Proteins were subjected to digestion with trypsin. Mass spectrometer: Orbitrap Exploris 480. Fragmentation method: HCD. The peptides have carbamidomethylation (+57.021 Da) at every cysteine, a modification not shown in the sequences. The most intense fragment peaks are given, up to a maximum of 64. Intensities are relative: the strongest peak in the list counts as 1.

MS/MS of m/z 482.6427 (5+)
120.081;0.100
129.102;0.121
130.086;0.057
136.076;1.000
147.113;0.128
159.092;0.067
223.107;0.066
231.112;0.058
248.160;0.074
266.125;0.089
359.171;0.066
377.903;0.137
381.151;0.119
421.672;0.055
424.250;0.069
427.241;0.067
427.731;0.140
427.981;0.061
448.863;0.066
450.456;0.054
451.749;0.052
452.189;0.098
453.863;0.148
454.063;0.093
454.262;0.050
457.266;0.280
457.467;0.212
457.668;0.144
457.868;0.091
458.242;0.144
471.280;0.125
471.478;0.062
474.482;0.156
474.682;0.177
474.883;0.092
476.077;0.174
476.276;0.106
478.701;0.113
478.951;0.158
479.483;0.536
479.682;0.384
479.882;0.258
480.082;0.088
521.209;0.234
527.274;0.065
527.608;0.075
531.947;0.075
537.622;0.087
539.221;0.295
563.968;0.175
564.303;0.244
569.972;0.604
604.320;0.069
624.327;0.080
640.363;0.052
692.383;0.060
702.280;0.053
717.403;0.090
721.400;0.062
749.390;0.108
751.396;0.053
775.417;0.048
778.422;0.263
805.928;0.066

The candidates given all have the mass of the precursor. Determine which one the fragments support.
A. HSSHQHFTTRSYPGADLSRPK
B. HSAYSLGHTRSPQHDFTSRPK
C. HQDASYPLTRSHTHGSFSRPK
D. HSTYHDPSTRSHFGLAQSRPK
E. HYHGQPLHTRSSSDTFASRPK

C, sequence HQDASYPLTRSHTHGSFSRPK.

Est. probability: 99%
Marked peaks:
136.076  imm Y
569.972  y15^3
539.221  b5
778.422  y7
521.209  b5-H2O
458.242  y8^2
147.113  y1
129.102  y1-H2O
381.151  b3
749.390  y13^2
120.081  imm F
452.189  b4
266.125  b2
537.622  y14^3
624.327  y16^3
805.928  y14^2
721.400  y6
692.383  int. PLTRSH
130.086  y1-NH3
702.280  b6